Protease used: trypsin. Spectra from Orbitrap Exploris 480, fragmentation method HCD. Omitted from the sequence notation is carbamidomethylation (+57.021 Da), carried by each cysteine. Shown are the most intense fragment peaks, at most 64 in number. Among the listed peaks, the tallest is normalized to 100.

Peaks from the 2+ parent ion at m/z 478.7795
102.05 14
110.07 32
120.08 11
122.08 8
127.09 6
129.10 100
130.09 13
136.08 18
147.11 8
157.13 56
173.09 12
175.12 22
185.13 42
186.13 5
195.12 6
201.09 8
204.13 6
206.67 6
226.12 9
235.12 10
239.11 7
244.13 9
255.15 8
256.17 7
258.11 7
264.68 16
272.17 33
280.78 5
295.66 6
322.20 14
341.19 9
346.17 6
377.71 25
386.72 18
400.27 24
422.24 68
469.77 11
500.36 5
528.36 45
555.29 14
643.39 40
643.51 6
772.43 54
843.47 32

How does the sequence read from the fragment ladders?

Precursor neutral mass is 955.544 Da (m/z 478.7795, charge state 2+).

The y ions, taken from the C-terminus, build up from water plus a proton (19.018):
y1 175.12: +156.10 = R
y2 272.17: +97.05 = P
y3 400.27: +128.10 = K
y4 528.36: +128.09 = K
y5 643.39: +115.03 = D
y6 772.43: +129.04 = E
y7 843.47: +71.04 = A
From the end of the y ladder to the whole peptide (MH+): 113.08 = L/I

Sequence matched: LAEDKKPR (theoretical mass 955.545 Da). Note that the steps do not separate L from I.

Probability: 0.99
Labelled peaks: 175.12 (y1), 272.17 (y2), 400.27 (y3), 528.36 (y4), 264.68 (y4^2), 643.39 (y5), 322.20 (y5^2), 772.43 (y6), 386.72 (y6^2), 843.47 (y7), 422.24 (y7^2), 185.13 (b2), 255.15 (y2-NH3), 256.17 (y4-NH3^2), 377.71 (y6-H2O^2), 157.13 (a2), 469.77 (parent-H2O^2), 173.09 (internal AE-CO), 201.09 (internal AE), 244.13 (internal DK), 102.05 (Imm-E)